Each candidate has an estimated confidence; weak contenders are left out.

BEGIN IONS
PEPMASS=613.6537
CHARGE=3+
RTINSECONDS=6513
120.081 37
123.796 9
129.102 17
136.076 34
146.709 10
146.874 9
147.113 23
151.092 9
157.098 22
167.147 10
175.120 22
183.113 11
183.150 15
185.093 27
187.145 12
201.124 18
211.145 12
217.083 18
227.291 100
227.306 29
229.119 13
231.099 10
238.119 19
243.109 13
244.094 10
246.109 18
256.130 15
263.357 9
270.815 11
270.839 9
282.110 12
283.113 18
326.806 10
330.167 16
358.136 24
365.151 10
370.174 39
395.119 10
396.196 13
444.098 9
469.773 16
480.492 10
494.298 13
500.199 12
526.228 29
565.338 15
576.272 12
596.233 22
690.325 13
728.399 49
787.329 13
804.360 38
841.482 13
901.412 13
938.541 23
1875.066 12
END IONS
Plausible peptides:
  LDTEVVDEPLYASFLK (99%)
Calculated mass: 1837.9349 Da; Error: +2.3 ppm; Cleavages seen: 8 of 15; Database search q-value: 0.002; Precursor neutral mass: 1837.939 Da; Order not fixed by the main ion series: L1-D2, E4-E8, S13-L15
Annotated peaks: F immonium = 120.081 | y1-H2O = 129.102 | Y immonium = 136.076 | y1 = 147.113 | a2 = 201.124 | b2 = 229.119 | b3 = 330.167 | y8^2 = 469.773 | y4 = 494.298 | y5 = 565.338 | y6 = 728.399 | y7 = 841.482 | b8 = 901.412 | y8 = 938.541

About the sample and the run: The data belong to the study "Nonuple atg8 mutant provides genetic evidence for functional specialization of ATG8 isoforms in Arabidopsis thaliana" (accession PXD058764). Derived from Arabidopsis thaliana. Recorded for this sample: strain: Col-0; material: seedlings, 7-day-old; extract: streptavidin pull-down of biotinylated proteins, on-bead trypsin digest. Digestion was done with trypsin. Spectra were recorded on Orbitrap Exploris 480 using HCD fragmentation.